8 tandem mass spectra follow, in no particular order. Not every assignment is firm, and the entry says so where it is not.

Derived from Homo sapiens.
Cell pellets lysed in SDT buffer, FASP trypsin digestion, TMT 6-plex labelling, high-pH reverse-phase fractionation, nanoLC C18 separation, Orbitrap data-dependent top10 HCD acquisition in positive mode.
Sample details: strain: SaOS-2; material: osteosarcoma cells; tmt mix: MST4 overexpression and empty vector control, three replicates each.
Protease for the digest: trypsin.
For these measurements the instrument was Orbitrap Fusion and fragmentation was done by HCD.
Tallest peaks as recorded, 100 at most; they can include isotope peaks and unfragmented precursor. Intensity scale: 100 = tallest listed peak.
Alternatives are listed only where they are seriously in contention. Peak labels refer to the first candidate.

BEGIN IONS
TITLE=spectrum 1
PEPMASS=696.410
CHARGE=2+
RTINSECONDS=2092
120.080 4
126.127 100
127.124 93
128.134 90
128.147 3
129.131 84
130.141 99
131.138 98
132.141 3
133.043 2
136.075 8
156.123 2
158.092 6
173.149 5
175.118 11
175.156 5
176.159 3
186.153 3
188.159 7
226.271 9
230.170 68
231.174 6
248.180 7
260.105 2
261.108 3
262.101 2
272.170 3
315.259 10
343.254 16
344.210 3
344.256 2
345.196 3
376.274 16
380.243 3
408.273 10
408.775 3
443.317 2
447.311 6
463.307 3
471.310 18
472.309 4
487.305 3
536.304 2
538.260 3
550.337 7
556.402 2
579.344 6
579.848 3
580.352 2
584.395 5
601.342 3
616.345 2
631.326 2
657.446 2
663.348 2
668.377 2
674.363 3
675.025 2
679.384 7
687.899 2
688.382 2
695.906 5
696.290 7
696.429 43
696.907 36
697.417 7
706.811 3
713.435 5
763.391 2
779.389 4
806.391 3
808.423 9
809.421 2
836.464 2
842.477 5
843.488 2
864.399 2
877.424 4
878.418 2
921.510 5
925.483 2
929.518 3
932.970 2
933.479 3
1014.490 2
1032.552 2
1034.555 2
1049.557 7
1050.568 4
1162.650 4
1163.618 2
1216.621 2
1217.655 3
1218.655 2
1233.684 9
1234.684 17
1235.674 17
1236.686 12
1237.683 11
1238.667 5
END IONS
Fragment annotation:
126.127: tag reporter
130.141: tag reporter
131.138: tag reporter
127.124: tag reporter
128.134: tag reporter
129.131: tag reporter
230.170: intact tag
471.310: b2
376.274: y1
343.254: b1
315.259: a1
808.423: y5
550.337: y3
1049.557: y7
679.384: y4
231.174: intact tag isotope
921.510: y6
842.477: b5
584.395: b3
713.435: b4
1050.568: y7 isotope
463.307: y2
929.518: b6
132.141: tag reporter isotope
687.899: p-NH3++
809.421: y5 isotope
443.317: a2
556.402: a3
344.256: b1 isotope
1032.552: y7-NH3
Potential peptides:
1. [TMT6plex]-LQIEESSK[TMT6plex] (secure, 99%)

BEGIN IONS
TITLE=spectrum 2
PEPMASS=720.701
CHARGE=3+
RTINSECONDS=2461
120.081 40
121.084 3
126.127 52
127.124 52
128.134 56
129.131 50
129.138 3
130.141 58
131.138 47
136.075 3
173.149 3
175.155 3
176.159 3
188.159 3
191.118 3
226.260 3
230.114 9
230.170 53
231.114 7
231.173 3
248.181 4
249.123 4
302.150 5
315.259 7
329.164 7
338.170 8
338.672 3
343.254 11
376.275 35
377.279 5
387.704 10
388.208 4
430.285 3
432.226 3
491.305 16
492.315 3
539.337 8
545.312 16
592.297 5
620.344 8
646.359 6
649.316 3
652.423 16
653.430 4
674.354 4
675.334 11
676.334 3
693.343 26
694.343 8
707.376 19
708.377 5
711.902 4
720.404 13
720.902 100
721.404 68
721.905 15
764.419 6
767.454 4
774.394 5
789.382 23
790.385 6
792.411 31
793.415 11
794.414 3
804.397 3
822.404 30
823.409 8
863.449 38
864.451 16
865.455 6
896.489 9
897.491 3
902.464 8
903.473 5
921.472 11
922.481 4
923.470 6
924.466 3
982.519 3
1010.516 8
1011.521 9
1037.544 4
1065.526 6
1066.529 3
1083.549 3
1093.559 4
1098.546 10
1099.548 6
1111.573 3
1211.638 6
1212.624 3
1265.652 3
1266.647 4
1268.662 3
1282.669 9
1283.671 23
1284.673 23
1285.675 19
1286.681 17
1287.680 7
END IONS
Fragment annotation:
130.141: tag reporter
128.134: tag reporter
230.170: intact tag
127.124: tag reporter
126.127: tag reporter
129.131: tag reporter
131.138: tag reporter
120.081: imm F
863.449: b6
376.275: y1
792.411: b5
822.404: y5
693.343: b4
707.376: y4
864.451: b6 isotope
491.305: y2
793.415: b5 isotope
675.334: b4-H2O
921.472: y6
230.114: internal TQ
1011.521: b7 isotope
823.409: y5 isotope
620.344: y3
1010.516: b7
694.343: b4 isotope
231.114: internal FT-H2O
865.455: b6 2nd isotope
764.419: a5
708.377: y4 isotope
592.297: b3
377.279: y1 isotope
774.394: b5-H2O
1093.559: b8-H2O
249.123: internal FT
922.481: y6 isotope
1111.573: b8
676.334: b4-H2O isotope
231.173: intact tag isotope
804.397: y5-H2O
129.138: tag reporter
121.084: imm F isotope
794.414: b5 2nd isotope
982.519: a7
Potential peptides:
1. [TMT6plex]-TC[Carbamidomethyl]TTVAFTQVN[Deamidated]SEDK[TMT6plex] (secure, 99%)

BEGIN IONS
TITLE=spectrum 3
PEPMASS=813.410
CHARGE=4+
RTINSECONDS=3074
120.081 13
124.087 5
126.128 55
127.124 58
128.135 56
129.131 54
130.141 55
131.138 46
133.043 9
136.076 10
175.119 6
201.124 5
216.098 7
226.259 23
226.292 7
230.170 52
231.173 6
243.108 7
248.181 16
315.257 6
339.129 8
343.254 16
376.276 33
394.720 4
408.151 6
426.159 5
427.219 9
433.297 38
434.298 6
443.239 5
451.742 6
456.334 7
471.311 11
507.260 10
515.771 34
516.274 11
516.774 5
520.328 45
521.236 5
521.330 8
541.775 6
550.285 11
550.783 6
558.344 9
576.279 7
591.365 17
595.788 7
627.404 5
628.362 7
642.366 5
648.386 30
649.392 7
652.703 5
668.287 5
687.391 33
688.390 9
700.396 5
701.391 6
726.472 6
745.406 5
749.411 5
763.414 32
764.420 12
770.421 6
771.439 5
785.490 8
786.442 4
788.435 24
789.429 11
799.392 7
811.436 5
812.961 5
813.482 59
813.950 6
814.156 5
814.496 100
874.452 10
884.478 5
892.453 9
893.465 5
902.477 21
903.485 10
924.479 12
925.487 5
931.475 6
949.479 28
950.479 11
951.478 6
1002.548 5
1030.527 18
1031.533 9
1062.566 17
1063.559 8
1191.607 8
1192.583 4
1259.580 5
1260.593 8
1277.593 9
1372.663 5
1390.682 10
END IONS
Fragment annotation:
127.124: tag reporter
128.135: tag reporter
130.141: tag reporter
126.128: tag reporter
129.131: tag reporter
230.170: intact tag
131.138: tag reporter
520.328: y3
433.297: y2
376.276: y1
687.391: b4
763.414: y6
648.386: y5
949.479: y8
788.435: b5
902.477: b6
1030.527: b7
1062.566: y9
591.365: y4
343.254: b1
764.420: y6 isotope
950.479: y8 isotope
471.311: b2
903.485: b6 isotope
1390.682: b10
874.452: y7-H2O
1031.533: b7 isotope
133.043: imm C(cam)
892.453: y7
427.219: internal PSLE
1277.593: b9
688.390: b4 isotope
558.344: b3
1260.593: b9-H2O isotope
1191.607: y10
521.330: y3 isotope
243.108: internal NQ
216.098: internal QS
649.392: y5 isotope
434.298: y2 isotope
951.478: y8 2nd isotope
770.421: b5-H2O
315.257: a1
231.173: intact tag isotope
931.475: y8-H2O
1259.580: b9-H2O
201.124: internal SL
745.406: y6-H2O
1372.663: b10-H2O
Potential peptides:
1. [TMT6plex]-IQSETNQC[Carbamidomethyl]SLISNGPSLELGEN[Deamidated]GASGK[TMT6plex] via the M+1 peak (probable, 90%)

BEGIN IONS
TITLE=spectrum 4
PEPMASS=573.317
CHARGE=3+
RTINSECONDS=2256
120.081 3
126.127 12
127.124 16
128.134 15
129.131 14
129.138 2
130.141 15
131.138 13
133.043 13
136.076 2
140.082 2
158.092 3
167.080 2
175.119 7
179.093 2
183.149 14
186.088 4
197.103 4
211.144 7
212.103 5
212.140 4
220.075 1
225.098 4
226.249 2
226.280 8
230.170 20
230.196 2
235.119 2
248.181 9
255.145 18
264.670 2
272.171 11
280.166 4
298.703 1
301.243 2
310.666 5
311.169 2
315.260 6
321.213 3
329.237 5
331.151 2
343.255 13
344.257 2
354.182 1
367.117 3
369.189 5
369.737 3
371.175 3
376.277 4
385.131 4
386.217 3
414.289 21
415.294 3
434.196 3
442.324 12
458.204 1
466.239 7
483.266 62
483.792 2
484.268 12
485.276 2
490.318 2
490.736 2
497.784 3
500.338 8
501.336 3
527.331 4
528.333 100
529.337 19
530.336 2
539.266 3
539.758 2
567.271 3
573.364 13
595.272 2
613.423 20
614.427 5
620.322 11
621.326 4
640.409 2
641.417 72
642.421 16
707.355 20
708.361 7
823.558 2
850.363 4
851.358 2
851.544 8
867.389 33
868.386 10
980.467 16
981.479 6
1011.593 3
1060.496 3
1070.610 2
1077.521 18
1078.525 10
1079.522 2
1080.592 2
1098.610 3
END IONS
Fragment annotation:
528.333: b3
641.417: b4
483.266: y4
867.389: y7
414.289: b2
230.170: intact tag
613.423: a4
707.355: y6
529.337: b3 isotope
255.145: y2-NH3
1077.521: y9
127.124: tag reporter
980.467: y8
642.421: b4 isotope
128.134: tag reporter
130.141: tag reporter
129.131: tag reporter
183.149: internal LP-CO
343.255: b1
133.043: imm C(cam)
131.138: tag reporter
484.268: y4 isotope
126.127: tag reporter
272.171: y2
620.322: y5
868.386: y7 isotope
1078.525: y9 isotope
851.544: b6
500.338: a3
175.119: y1
211.144: internal LP
466.239: y4-NH3
708.361: y6 isotope
315.260: a1
369.189: y3-NH3
310.666: y5++
212.103: internal PN
614.427: a4 isotope
225.098: internal SH
850.363: y7-NH3
385.131: internal C[Carbamidomethyl]SH
621.326: y5 isotope
186.088: internal AN
197.103: internal SH-CO
371.175: internal PLC[Carbamidomethyl]
1098.610: b8
158.092: y1-NH3
367.117: internal C[Carbamidomethyl]SH-H2O
1011.593: b7
415.294: b2 isotope
386.217: y3
434.196: y7++
1060.496: y9-NH3
539.266: y9++
344.257: b1 isotope
823.558: a6
490.736: y8++
530.336: b3 2nd isotope
1079.522: y9 2nd isotope
129.138: tag reporter
235.119: internal HP
1080.592: b8-H2O
311.169: y5++ isotope
354.182: y6++
458.204: internal PLC[Carbamidomethyl]S
Potential peptides:
1. [TMT6plex]-IANLPLC[Carbamidomethyl]SHPNPR (secure, 99%)

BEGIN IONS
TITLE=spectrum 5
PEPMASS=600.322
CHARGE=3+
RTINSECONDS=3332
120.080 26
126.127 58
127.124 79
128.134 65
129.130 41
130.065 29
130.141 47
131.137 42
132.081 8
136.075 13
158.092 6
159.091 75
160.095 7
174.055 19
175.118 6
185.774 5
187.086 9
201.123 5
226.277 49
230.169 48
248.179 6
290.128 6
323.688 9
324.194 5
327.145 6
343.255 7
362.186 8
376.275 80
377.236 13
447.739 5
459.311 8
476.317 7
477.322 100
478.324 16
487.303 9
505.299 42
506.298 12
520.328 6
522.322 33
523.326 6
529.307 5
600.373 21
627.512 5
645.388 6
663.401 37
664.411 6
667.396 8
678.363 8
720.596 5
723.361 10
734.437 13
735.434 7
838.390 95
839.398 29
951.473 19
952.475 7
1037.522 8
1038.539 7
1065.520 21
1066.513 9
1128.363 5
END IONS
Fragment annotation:
477.322: y2
838.390: b4
376.275: y1
127.124: tag reporter
159.091: imm W
128.134: tag reporter
126.127: tag reporter
230.169: intact tag
130.141: tag reporter
131.137: tag reporter
505.299: b2
129.130: tag reporter
663.401: y3
839.398: b4 isotope
120.080: imm F
1065.520: b6
951.473: b5
478.324: y2 isotope
377.236: b1
734.437: y4
506.298: b2 isotope
723.361: b3
323.688: y3-NH3++
1037.522: a6
459.311: y2-H2O
735.434: y4 isotope
160.095: imm W isotope
952.475: b5 isotope
645.388: y3-H2O
Potential peptides:
1. [TMT6plex]-FQW[Dioxidation]DLNAWTK[TMT6plex] (probable, 90%)

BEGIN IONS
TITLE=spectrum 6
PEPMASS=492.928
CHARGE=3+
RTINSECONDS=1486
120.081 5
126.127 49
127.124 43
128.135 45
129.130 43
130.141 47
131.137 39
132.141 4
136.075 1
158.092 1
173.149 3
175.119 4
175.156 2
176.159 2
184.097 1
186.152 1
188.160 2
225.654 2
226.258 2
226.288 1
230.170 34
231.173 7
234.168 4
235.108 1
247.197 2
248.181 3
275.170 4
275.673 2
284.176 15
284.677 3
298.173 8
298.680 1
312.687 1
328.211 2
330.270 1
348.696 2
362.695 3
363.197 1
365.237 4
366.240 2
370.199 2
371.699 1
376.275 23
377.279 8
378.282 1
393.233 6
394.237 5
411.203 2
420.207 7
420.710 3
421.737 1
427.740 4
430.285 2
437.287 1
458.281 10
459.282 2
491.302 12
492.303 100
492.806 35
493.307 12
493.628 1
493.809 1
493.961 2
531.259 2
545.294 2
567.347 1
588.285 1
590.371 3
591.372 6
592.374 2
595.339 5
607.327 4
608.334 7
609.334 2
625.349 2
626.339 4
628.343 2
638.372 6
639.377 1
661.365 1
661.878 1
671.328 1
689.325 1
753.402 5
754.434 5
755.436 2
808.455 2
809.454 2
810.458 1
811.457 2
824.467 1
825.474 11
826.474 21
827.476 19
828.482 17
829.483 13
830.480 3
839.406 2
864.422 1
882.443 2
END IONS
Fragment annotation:
126.127: tag reporter
130.141: tag reporter
128.135: tag reporter
127.124: tag reporter
129.130: tag reporter
131.137: tag reporter
230.170: intact tag
376.275: y1
491.302: y2
458.281: b1
298.173: b2++
377.279: y1 isotope
231.173: intact tag isotope
420.207: b4++
638.372: y3
120.081: imm F
753.402: y4
595.339: b2
132.141: tag reporter isotope
362.695: b3++
420.710: b4++ isotope
411.203: b4-H2O++
459.282: b1 isotope
430.285: a1
839.406: b4
882.443: y5
567.347: a2
639.377: y3 isotope
378.282: y1 2nd isotope
864.422: y5-H2O
363.197: b3++ isotope
Potential peptides:
1. [TMT6plex]-K[Succinyl]HEDFDK[TMT6plex] (probable, 90%)

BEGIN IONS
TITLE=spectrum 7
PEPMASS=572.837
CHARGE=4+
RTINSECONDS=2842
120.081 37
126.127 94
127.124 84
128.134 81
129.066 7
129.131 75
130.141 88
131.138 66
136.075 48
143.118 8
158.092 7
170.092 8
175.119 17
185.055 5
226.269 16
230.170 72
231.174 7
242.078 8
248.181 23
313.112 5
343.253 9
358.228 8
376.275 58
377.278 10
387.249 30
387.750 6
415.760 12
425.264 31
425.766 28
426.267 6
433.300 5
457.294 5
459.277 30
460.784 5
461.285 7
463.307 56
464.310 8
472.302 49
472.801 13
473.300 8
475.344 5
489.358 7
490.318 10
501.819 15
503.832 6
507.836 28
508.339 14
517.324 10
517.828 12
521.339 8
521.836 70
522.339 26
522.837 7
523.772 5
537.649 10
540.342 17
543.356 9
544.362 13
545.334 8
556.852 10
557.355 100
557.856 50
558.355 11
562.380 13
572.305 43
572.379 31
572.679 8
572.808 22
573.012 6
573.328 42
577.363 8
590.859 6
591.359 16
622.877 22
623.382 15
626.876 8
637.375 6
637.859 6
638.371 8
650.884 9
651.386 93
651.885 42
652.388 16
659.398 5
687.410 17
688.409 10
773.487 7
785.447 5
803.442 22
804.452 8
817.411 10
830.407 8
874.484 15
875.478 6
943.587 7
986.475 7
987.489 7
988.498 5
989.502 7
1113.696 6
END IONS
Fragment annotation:
557.355: b7++
126.127: tag reporter
651.386: b9++
130.141: tag reporter
127.124: tag reporter
128.134: tag reporter
129.131: tag reporter
230.170: intact tag
521.836: b6++
131.138: tag reporter
376.275: y1
463.307: y2
557.856: b7++ isotope
472.302: b5++
651.885: b9++ isotope
387.249: b3++
522.339: b6++ isotope
803.442: y6
622.877: b8++
652.388: b9++ 2nd isotope
623.382: b8++ isotope
874.484: y7
472.801: b5++ isotope
544.362: y3-H2O
562.380: y3
558.355: b7++ 2nd isotope
377.278: y1 isotope
464.310: y2 isotope
242.078: internal GSD[Dehydrated]
804.452: y6 isotope
473.300: b5++ 2nd isotope
129.066: internal AG
773.487: b3
522.837: b6++ 2nd isotope
231.174: intact tag isotope
943.587: b5
387.750: b3++ isotope
1113.696: b7
313.112: internal AGSD[Dehydrated]
659.398: y4
185.055: internal SD[Dehydrated]
Potential peptides:
1. [TMT6plex]-K[TMT6plex]ADIGVAMGIAGSD[Dehydrated]VSK[TMT6plex] (uncertain, 60%)
2. [TMT6plex]-K[TMT6plex]ADIGVAMGIAGS[Dehydrated]DVSK[TMT6plex] (outside chance, 25%)
The peaks do not settle the modification site.

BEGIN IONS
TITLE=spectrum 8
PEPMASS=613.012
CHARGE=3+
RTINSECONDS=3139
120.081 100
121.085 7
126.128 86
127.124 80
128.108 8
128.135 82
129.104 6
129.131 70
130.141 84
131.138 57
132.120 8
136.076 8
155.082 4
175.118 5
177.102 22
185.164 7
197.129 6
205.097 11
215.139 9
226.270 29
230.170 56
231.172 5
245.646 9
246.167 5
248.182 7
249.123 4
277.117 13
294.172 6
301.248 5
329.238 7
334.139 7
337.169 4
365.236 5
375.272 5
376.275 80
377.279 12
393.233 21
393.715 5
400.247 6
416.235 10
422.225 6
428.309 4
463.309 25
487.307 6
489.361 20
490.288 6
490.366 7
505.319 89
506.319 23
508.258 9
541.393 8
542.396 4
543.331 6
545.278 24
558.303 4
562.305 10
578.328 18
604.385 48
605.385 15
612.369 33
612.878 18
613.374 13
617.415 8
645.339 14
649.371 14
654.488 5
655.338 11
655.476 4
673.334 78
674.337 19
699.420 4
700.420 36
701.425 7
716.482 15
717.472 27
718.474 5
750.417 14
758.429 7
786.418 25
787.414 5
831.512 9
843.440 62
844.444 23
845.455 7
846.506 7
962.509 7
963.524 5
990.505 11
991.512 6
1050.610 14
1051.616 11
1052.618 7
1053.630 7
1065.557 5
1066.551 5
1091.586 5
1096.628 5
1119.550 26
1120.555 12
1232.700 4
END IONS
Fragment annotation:
120.081: imm F
505.319: y2
126.128: tag reporter
130.141: tag reporter
128.135: tag reporter
127.124: tag reporter
376.275: y1
673.334: b4
129.131: tag reporter
843.440: b6
131.138: tag reporter
230.170: intact tag
604.385: y3
717.472: y4
1119.550: b8
786.418: b5
545.278: b3
844.444: b6 isotope
506.319: y2 isotope
177.102: internal GF-CO
674.337: b4 isotope
605.385: y3 isotope
1050.610: y7
645.339: a4
277.117: internal FE
1120.555: b8 isotope
377.279: y1 isotope
990.505: b7
1051.616: y7 isotope
205.097: internal GF
416.235: b2
1052.618: y7 2nd isotope
846.506: y5
758.429: a5
962.509: a7
845.455: b6 2nd isotope
121.085: imm F isotope
334.139: internal GFE
1053.630: y7 3rd isotope
487.307: y2-H2O
991.512: b7 isotope
718.474: y4 isotope
231.172: intact tag isotope
249.123: internal FE-CO
Potential peptides:
1. [TMT6plex]-GEEQIGFELVEK[TMT6plex] via the M+1 peak (secure, 99%)